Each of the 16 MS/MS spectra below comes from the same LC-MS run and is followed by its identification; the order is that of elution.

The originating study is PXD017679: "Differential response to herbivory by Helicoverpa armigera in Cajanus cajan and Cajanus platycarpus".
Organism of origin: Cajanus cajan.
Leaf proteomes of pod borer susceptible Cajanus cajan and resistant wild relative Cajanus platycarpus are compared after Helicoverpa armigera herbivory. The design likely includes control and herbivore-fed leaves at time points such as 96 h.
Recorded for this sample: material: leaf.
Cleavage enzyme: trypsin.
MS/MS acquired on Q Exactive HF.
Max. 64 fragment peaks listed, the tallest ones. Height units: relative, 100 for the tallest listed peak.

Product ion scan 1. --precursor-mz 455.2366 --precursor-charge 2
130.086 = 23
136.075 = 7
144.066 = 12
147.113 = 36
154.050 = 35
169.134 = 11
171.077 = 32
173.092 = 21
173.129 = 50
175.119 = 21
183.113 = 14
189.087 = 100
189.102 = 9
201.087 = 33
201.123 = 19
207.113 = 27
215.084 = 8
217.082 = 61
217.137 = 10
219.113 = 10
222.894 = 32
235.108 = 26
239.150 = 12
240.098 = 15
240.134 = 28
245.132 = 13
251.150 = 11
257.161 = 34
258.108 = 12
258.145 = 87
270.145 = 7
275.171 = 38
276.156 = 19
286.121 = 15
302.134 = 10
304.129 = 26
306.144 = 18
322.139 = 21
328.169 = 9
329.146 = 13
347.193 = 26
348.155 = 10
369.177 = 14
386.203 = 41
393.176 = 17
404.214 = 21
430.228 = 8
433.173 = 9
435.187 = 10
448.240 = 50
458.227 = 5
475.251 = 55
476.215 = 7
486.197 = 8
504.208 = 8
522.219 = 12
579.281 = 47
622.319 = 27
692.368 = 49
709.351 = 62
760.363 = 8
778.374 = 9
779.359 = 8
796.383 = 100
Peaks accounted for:
y1 +K: 147.113
y2 +Q: 275.171
y3 +E: 404.214
y4 +A: 475.251
y5 +F: 622.319
y6 +S: 709.351
y7 +S: 796.383
b2 +IS: 201.123
y1-NH3: 130.086
y2-H2O: 257.161
y2-NH3: 258.145
y3-H2O: 386.203
y4-NH3: 458.227
y7-H2O: 778.374
y7-NH3: 779.359
b2-H2O: 183.113
b3-H2O: 270.145
a2: 173.129
int. SSF-H2O: 304.129
int. SFA: 306.144
int. SSF: 322.139
int. AEQ: 329.146
int. FAE: 348.155
int. SSFA: 393.176
int. SFAE: 435.187
int. FAEQ: 476.215
Peptide candidates:
1. ISSFAEQK, 99%
Elemental formula: C40H64N10O14
Calculated monoisotopic mass: 908.4603 Da
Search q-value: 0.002

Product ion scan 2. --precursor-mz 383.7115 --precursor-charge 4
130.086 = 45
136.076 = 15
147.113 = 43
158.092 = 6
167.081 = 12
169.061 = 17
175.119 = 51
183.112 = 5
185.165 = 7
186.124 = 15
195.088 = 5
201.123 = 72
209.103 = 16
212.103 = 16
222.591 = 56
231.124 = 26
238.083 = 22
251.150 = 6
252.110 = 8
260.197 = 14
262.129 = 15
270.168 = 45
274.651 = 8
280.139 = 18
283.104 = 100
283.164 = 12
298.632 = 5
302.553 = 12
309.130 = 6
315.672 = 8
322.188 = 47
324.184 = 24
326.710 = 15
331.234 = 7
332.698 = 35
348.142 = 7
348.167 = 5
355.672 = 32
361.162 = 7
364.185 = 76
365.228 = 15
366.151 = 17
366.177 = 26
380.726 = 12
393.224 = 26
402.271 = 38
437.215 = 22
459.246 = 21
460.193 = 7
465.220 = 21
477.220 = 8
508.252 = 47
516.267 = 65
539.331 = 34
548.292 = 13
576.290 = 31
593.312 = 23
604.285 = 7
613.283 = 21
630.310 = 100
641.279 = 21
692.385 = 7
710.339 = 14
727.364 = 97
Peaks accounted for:
y1 +R: 175.119
y2 +F: 322.188
y3 +H: 459.246
y4 +G: 516.267
y5 +N: 630.310
y6 +P: 727.364
y6++: 364.185
b3 +VKH: 365.228
b5 +NN: 593.312
b6 +V: 692.385
y1-NH3: 158.092
y5-NH3: 613.283
y6-NH3: 710.339
y6-NH3++: 355.672
b5-NH3: 576.290
int. NGH: 309.130
int. HNN: 366.151
int. HNNV: 465.220
Peptide candidates:
1. VKHNNVIPNGHFR, 99%
Elemental formula: C68H106N24O17
Calculated monoisotopic mass: 1530.8168 Da
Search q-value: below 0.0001

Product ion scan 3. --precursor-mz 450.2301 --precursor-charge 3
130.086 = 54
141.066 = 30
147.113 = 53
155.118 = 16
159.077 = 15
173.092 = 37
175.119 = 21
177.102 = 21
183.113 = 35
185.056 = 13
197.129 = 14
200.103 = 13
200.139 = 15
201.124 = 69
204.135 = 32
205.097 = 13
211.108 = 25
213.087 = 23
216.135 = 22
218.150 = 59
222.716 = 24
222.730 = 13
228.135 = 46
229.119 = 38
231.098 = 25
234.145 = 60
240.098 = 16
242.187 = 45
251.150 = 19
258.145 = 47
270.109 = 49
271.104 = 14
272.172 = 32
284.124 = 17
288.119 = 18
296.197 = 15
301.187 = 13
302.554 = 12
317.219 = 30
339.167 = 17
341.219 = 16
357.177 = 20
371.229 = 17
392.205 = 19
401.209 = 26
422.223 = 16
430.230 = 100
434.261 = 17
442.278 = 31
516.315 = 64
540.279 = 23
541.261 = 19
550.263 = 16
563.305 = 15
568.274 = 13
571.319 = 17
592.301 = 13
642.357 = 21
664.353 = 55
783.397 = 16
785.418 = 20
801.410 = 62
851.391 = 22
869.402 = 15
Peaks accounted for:
y1 +K: 147.113
y2 +S: 234.145
y4 +TV: 434.261
y5 +E: 563.305
y6 +T: 664.353
y7 +H: 801.410
y7++: 401.209
b2 +FG: 205.097
y1-NH3: 130.086
y2-H2O: 216.135
y7-H2O: 783.397
y7-H2O++: 392.205
y11-H2O++: 592.301
a2: 177.102
int. GTE-H2O: 270.109
int. GTE: 288.119
Peptide candidates:
1. FGTEIHTETVSK, 99%
Elemental formula: C59H93N15O21
Calculated monoisotopic mass: 1347.6670 Da
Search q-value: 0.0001

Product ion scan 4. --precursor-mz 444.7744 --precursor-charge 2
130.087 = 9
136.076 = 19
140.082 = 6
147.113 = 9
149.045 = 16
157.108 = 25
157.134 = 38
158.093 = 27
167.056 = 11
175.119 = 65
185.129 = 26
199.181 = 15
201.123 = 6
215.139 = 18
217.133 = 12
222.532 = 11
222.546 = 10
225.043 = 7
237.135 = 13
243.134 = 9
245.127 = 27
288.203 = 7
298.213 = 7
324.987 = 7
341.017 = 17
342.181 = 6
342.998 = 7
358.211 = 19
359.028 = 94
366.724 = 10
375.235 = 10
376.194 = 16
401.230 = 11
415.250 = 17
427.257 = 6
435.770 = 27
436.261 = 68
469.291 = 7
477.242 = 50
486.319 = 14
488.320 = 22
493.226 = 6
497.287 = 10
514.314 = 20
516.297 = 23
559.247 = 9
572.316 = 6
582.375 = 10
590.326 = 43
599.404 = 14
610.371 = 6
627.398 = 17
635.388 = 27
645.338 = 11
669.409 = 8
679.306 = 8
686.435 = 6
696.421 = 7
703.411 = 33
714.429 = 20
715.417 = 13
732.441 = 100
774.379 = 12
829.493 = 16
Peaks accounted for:
y1 +R: 175.119
y3 +LS: 375.235
y4 +I: 488.320
y5 +F: 635.388
y6 +P: 732.441
y6++: 366.724
b3 +RPF: 401.230
b4 +I: 514.314
b5 +L: 627.398
b6 +S: 714.429
y1-H2O: 157.108
y1-NH3: 158.093
y2-NH3: 245.127
y3-NH3: 358.211
y6-NH3: 715.417
b2-NH3: 237.135
b4-NH3: 497.287
b5-NH3: 610.371
b6-H2O: 696.421
a4: 486.319
a5: 599.404
a6: 686.435
precursor-H2O++: 435.770
precursor-NH3++: 436.261
int. LS: 201.123
Peptide candidates:
1. RPFILSR, 99%
Elemental formula: C41H69N13O9
Calculated monoisotopic mass: 887.5341 Da
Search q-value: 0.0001

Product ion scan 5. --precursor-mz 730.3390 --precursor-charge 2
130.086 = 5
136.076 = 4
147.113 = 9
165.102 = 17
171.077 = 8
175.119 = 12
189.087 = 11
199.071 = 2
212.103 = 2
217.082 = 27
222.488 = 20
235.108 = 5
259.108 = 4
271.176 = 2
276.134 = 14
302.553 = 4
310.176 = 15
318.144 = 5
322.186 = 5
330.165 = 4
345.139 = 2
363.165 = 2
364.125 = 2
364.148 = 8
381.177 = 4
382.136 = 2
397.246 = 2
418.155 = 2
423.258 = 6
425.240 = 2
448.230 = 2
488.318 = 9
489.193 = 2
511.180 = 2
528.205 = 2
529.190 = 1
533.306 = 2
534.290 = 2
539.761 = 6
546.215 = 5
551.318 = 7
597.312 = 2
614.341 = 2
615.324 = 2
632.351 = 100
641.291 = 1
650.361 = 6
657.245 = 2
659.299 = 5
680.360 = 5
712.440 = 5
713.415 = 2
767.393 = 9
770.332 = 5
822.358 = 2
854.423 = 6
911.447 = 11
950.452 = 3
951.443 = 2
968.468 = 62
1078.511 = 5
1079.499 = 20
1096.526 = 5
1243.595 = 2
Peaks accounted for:
y1 +K: 147.113
y2 +Y: 310.176
y3 +L: 423.258
y4 +Q: 551.318
y5 +E: 680.360
y6 +S: 767.393
y7 +S: 854.423
y8 +G: 911.447
y9 +G: 968.468
y10 +Q: 1096.526
y11 +F: 1243.595
b2 +TD: 217.082
b3 +F: 364.148
y1-NH3: 130.086
y4-H2O: 533.306
y4-NH3: 534.290
y9-H2O: 950.452
y9-NH3: 951.443
y10-H2O: 1078.511
y10-NH3: 1079.499
y10-H2O++: 539.761
b2-H2O: 199.071
a2: 189.087
int. FQ: 276.134
int. SEQ: 345.139
Y immonium: 136.076
Peptide candidates:
1. TDFQGGSSEQLYK, 99%
Elemental formula: C63H94N16O24
Calculated monoisotopic mass: 1458.6627 Da
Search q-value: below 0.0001

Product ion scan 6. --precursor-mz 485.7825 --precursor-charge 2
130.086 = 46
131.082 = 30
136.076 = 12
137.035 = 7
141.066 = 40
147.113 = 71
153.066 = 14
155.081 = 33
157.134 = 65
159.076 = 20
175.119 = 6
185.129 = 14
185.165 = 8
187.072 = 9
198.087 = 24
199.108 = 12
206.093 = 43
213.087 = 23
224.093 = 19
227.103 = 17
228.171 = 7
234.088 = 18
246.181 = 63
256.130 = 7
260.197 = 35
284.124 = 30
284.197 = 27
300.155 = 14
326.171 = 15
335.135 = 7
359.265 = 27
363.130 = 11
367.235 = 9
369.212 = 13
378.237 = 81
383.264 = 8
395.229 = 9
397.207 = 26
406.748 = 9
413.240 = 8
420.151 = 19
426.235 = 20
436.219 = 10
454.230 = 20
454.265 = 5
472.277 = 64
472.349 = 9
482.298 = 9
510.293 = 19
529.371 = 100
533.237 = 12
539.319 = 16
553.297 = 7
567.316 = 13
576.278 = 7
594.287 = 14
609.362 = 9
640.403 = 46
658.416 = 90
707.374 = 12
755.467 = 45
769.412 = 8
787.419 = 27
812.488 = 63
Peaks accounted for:
y1 +K: 147.113
y2 +V: 246.181
y3 +I: 359.265
y4 +L: 472.349
y5 +G: 529.371
y6 +E: 658.416
y7 +P: 755.467
y7++: 378.237
y8 +G: 812.488
y8++: 406.748
b2 +GT: 159.076
y1-NH3: 130.086
y2-H2O: 228.171
y6-H2O: 640.403
b2-H2O: 141.066
b3-H2O: 198.087
b7-H2O: 594.287
b8-H2O: 707.374
a2: 131.082
int. GP: 155.081
int. EG: 187.072
int. PE-CO: 199.108
int. PE: 227.103
int. TGP: 256.130
int. GPE: 284.124
int. GLI: 284.197
int. EGL: 300.155
int. GLIV: 383.264
int. PEGL: 397.207
int. EGLI: 413.240
int. PEGLI: 510.293
int. PEGLIV: 609.362
Peptide candidates:
1. GTGPEGLIVK, 99%
Elemental formula: C43H75N11O14
Calculated monoisotopic mass: 969.5495 Da
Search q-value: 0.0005

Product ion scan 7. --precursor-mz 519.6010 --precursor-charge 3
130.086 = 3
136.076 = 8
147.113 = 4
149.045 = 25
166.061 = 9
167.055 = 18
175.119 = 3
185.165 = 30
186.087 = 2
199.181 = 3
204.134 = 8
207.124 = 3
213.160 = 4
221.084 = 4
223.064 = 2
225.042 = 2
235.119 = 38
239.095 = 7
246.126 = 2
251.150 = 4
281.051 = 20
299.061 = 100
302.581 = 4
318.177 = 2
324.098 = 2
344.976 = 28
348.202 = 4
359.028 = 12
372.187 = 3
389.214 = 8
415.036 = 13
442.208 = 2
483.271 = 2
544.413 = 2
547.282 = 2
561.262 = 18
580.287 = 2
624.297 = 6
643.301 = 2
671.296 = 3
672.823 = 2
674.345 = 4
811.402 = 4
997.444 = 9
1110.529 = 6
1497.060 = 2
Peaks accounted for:
y1 +K: 147.113
y2 +G: 204.134
y3 +N: 318.177
y4 +A: 389.214
y6 +GD: 561.262
y7 +I: 674.345
y9 +YC[+57.0215]: 997.444
y10 +L: 1110.529
y11++ +H: 624.297
y12++ +P: 672.823
b2 +LV: 213.160
y1-NH3: 130.086
y4-NH3: 372.187
a2: 185.165
int. PHL: 348.202
int. PHLYC[+57.0215]: 671.296
Y immonium: 136.076
Peptide candidates:
1. LVPHLYC[+57.0215]IGDANGK, 99%
Elemental formula: C69H109N19O20S
Calculated monoisotopic mass: 1555.7817 Da
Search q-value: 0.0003

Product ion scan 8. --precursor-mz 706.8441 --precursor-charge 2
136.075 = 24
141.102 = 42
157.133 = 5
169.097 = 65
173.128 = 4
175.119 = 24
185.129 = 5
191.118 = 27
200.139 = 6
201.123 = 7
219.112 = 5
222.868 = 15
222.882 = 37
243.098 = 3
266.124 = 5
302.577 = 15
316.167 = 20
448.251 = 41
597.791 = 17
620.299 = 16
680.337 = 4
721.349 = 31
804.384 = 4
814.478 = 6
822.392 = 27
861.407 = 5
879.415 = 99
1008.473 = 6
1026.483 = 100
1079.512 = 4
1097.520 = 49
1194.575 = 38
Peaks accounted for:
y1 +R: 175.119
y4 +TAT: 448.251
y6 +GD: 620.299
y7 +T: 721.349
y8 +T: 822.392
y9 +G: 879.415
y10 +F: 1026.483
y11 +A: 1097.520
y12 +P: 1194.575
y12++: 597.791
b2 +AF: 219.112
b3 +P: 316.167
y8-H2O: 804.384
y9-H2O: 861.407
y10-H2O: 1008.473
y11-H2O: 1079.512
a2: 191.118
int. PA-CO: 141.102
int. PA: 169.097
Peptide candidates:
1. AFPAFGTTGDTATR, 99%
Elemental formula: C62H93N17O21
Calculated monoisotopic mass: 1411.6732 Da
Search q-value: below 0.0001

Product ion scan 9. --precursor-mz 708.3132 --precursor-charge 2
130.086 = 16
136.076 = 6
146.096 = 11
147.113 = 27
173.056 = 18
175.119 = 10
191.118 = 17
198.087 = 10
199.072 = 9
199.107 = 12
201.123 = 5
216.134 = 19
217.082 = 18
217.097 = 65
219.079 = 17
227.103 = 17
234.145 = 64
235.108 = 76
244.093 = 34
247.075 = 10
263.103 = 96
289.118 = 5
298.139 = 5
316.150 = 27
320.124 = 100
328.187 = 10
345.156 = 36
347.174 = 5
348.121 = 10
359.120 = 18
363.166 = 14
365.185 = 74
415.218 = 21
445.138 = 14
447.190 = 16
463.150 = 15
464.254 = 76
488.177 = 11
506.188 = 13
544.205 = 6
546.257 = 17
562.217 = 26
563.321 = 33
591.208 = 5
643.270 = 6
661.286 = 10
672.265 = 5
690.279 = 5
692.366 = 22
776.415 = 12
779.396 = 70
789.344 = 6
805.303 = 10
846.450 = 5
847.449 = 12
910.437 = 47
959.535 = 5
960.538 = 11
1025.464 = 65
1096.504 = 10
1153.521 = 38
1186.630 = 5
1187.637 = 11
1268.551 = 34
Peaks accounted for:
y1 +K: 147.113
y2 +S: 234.145
y3 +M: 365.185
y4 +V: 464.254
y5 +V: 563.321
y6 +E: 692.366
y7 +S: 779.396
y8 +M: 910.437
y9 +D: 1025.464
y10 +A: 1096.504
y11 +G: 1153.521
y12 +D: 1268.551
b2 +FD: 263.103
b3 +G: 320.124
b5 +AD: 506.188
y1-NH3: 130.086
y2-H2O: 216.134
y3-H2O: 347.174
b5-H2O: 488.177
a2: 235.108
int. DG: 173.056
int. SE-H2O: 199.072
int. SE: 217.082
int. MS: 219.079
int. DGA: 244.093
int. DM: 247.075
int. SEV-H2O: 298.139
int. SEV: 316.150
int. EVV: 328.187
int. MSE: 348.121
int. DGAD: 359.120
int. SEVV: 415.218
int. MSEV: 447.190
int. DMSE: 463.150
Peptide candidates:
1. FDGADMSEVVMSK, 99%
Elemental formula: C59H94N14O22S2
Calculated monoisotopic mass: 1414.6109 Da
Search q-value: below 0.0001

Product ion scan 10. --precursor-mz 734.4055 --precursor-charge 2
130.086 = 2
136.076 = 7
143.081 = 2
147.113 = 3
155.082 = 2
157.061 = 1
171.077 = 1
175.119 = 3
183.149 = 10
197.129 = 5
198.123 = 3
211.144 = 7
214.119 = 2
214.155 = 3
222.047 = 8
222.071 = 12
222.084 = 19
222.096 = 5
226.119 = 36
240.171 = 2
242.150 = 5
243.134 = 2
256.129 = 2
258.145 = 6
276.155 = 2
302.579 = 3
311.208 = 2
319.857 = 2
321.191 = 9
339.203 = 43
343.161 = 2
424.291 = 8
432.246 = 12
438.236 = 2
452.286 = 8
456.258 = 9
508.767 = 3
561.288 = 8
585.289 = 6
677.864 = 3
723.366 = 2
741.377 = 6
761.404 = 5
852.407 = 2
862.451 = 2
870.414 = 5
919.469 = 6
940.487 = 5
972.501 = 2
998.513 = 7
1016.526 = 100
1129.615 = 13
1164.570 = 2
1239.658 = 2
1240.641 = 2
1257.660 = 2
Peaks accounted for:
y1 +K: 147.113
y2 +E: 276.155
y4 +GV: 432.246
y5 +E: 561.288
y7 +SI: 761.404
y8 +T: 862.451
y9 +G: 919.469
y10 +P: 1016.526
y10++: 508.767
y11 +L: 1129.615
y12 +Q: 1257.660
y13++ +P: 677.864
b2 +LP: 211.144
b3 +Q: 339.203
b4 +L: 452.286
y1-NH3: 130.086
y2-H2O: 258.145
y10-H2O: 998.513
y12-H2O: 1239.658
y12-NH3: 1240.641
b3-H2O: 321.191
a2: 183.149
a3: 311.208
a4: 424.291
int. PG: 155.082
int. PQ-CO: 198.123
int. QL-CO: 214.155
int. PQ: 226.119
int. QL: 242.150
int. IE: 243.134
int. PGT: 256.129
int. PGTS: 343.161
int. PGTSIE: 585.289
Peptide candidates:
1. LPQLPGTSIEGVEK, 99%
Elemental formula: C65H110N16O22
Calculated monoisotopic mass: 1466.7981 Da
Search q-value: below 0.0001

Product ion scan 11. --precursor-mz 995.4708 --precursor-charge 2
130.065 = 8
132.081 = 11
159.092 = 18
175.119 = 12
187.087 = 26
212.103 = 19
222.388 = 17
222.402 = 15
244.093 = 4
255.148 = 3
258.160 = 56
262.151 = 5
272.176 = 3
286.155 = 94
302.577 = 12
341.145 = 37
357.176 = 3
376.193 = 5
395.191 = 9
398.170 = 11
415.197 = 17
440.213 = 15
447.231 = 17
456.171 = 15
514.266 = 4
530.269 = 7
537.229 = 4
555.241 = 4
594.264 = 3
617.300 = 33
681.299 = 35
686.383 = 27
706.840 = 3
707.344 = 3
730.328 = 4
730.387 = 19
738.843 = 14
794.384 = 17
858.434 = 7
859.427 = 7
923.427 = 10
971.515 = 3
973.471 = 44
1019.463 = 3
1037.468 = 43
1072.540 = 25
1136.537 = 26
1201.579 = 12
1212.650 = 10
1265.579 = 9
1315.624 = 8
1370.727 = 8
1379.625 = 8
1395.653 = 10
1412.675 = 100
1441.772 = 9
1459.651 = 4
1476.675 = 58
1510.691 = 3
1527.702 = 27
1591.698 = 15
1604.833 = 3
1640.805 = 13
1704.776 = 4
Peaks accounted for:
y1 +R: 175.119
y2 +S: 262.151
y3 +N: 376.193
y4 +A: 447.231
y5 +M[+15.9949]: 594.264
y6 +S: 681.299
y7 +I: 794.384
y8 +E: 923.427
y9 +N: 1037.468
y10 +V: 1136.537
y11 +E: 1265.579
y12 +N: 1379.625
y13 +P: 1476.675
y13++: 738.843
y14 +D: 1591.698
y15 +L: 1704.776
b2 +VW: 286.155
b4 +LD: 514.266
y5-CH4SO: 530.269
y6-CH4SO: 617.300
y7-CH4SO: 730.387
y8-CH4SO: 859.427
y9-CH4SO: 973.471
y9-H2O: 1019.463
y10-CH4SO: 1072.540
y11-CH4SO: 1201.579
y12-CH4SO: 1315.624
y13-CH4SO: 1412.675
y13-NH3: 1459.651
y13-CH4SO++: 706.840
y13-NH3++: 730.328
y14-CH4SO: 1527.702
a2: 258.160
int. PN: 212.103
int. NE: 244.093
int. PNE: 341.145
int. NEI: 357.176
int. WLD: 415.197
int. LDPN: 440.213
int. DPNE: 456.171
W immonium: 159.092
y13-CH4SO++ 13C: 707.344
Peptide candidates:
1. VWLDPNEVNEISM[+15.9949]ANSR, 99%
Elemental formula: C84H132N24O30S
Calculated monoisotopic mass: 1988.9262 Da
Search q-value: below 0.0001

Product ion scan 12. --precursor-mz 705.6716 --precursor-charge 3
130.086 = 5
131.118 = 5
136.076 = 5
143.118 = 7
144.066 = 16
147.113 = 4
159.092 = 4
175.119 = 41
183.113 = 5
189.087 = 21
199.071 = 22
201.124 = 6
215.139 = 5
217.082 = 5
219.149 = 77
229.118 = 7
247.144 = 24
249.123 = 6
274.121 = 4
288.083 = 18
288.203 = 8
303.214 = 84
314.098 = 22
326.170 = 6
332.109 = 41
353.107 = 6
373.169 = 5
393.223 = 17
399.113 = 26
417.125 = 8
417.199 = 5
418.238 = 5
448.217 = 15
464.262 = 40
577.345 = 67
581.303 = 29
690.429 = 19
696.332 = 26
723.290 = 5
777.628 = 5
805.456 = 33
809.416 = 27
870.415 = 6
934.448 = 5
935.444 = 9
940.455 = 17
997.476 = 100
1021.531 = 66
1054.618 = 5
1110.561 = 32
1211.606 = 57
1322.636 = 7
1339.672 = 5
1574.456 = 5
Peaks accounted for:
y1 +R: 175.119
y2 +K: 303.214
y3 +D: 418.238
y4 +Y: 581.303
y5 +D: 696.332
y6 +L: 809.416
y7 +M: 940.455
y8 +G: 997.476
y9 +L: 1110.561
y10 +T: 1211.606
y11 +Q: 1339.672
y15++: 870.415
b2 +VF: 247.144
y11-NH3: 1322.636
a2: 219.149
int. DL-CO: 201.124
int. TL: 215.139
int. DL: 229.118
int. DGD: 288.083
int. EDGD: 417.125
Y immonium: 136.076
Peptide candidates:
1. VFEDGDLQTLGMLDYDKR, 99%
Elemental formula: C92H143N23O32S
Calculated monoisotopic mass: 2113.9990 Da
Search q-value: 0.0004

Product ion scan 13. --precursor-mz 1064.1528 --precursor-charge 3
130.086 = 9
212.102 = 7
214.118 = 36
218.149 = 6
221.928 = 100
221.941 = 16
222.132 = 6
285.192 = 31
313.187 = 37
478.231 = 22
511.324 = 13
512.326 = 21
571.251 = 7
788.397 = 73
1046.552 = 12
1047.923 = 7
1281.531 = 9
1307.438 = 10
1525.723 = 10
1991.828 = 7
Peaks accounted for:
y2 +AK: 218.149
y4 +ME: 478.231
y7 +PNV: 788.397
y11: 1281.531
y18++: 1047.923
b3 +VGG: 214.118
b4 +V: 313.187
y1-NH3: 130.086
a4: 285.192
int. PN: 212.102
int. PNVME: 571.251
Peptide candidates:
1. VGGVVTNWALVSMNHDTQSC[+57.0215]MDPNVMEAK, 90%
Elemental formula: C133H212N38O45S4
Calculated monoisotopic mass: 3189.4352 Da
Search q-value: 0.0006

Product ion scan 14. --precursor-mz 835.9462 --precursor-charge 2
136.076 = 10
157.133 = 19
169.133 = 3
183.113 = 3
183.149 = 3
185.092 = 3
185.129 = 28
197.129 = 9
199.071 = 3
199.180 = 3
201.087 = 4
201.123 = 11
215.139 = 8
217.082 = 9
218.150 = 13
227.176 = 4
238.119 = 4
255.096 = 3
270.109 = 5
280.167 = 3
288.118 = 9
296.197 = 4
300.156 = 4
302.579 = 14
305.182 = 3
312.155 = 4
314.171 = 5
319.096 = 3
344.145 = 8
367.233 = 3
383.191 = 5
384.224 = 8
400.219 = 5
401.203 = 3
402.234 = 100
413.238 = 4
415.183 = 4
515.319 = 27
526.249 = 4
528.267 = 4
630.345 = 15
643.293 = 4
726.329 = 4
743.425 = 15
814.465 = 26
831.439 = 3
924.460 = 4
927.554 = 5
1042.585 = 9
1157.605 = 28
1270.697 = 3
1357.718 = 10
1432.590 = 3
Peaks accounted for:
y2 +AK: 218.150
y3 +S: 305.182
y4 +P: 402.234
y5 +I: 515.319
y6 +D: 630.345
y7 +L: 743.425
y8 +A: 814.465
y9 +L: 927.554
y10 +D: 1042.585
y11 +D: 1157.605
y12 +L: 1270.697
y13 +S: 1357.718
b2 +LA: 185.129
b3 +E: 314.171
b4 +S: 401.203
y2-NH3: 201.123
y4-H2O: 384.224
b4-H2O: 383.191
b7-H2O: 726.329
a2: 157.133
int. PS: 185.092
int. ES-H2O: 199.071
int. AE: 201.087
int. ES: 217.082
int. AES-H2O: 270.109
int. AES: 288.118
int. DLA: 300.156
int. LDD: 344.145
int. DLAL: 413.238
int. DDLA: 415.183
Peptide candidates:
1. LAESLDDLALDIPSAK, 99%
Elemental formula: C73H123N17O27
Calculated monoisotopic mass: 1669.8774 Da
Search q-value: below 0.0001

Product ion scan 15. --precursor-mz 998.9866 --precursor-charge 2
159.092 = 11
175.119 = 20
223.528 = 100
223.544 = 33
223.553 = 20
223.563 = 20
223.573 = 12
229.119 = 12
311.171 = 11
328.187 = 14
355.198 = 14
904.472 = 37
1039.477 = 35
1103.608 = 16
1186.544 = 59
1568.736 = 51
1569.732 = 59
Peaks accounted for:
y1 +R: 175.119
y11: 1039.477
y12 +F: 1186.544
y16: 1568.736
b3 +VDL: 328.187
y16 13C: 1569.732
Peptide candidates:
1. VDLTPEGVFTFSGSAGAADR, 90%
Elemental formula: C87H133N23O31
Calculated monoisotopic mass: 1995.9538 Da
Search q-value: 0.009

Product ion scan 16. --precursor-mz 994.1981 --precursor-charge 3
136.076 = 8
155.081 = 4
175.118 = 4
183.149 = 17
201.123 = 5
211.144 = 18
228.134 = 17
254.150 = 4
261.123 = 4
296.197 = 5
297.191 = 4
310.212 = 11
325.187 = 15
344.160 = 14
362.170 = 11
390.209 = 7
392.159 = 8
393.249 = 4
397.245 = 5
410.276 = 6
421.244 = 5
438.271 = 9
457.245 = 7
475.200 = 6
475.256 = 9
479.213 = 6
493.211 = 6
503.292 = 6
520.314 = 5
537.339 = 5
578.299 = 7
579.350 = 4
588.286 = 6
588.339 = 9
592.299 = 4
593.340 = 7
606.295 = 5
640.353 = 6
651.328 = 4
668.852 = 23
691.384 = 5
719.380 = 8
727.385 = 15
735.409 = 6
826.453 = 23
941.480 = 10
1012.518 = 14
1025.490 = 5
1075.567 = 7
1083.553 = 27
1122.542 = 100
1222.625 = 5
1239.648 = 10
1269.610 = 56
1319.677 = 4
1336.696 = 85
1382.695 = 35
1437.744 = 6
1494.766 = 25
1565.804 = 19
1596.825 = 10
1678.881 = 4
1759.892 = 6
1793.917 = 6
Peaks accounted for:
y1 +R: 175.118
y3 +NT: 390.209
y4 +I: 503.292
y5 +H: 640.353
y6 +S: 727.385
y7 +V: 826.453
y8 +D: 941.480
y9 +A: 1012.518
y10 +A: 1083.553
y12 +GV: 1239.648
y13 +P: 1336.696
y13++: 668.852
y14 +T: 1437.744
y14++: 719.380
y15 +G: 1494.766
y16 +A: 1565.804
y17 +I: 1678.881
y18 +D: 1793.917
y24++: 1222.625
b2 +LN: 228.134
b3 +P: 325.187
b4 +L: 438.271
b5 +V: 537.339
y13-NH3: 1319.677
b4-NH3: 421.244
b5-NH3: 520.314
a3: 297.191
a4: 410.276
int. PG: 155.081
int. PL-CO: 183.149
int. SL: 201.123
int. PL: 211.144
int. PGV: 254.150
int. PLV: 310.212
int. PLVS: 397.245
int. SLYD: 479.213
Y immonium: 136.076
Peptide candidates:
1. LNPLVSSLSLYDIAGTPGVAADVSHINTR, 99%
Elemental formula: C131H214N36O43
Calculated monoisotopic mass: 2979.5665 Da
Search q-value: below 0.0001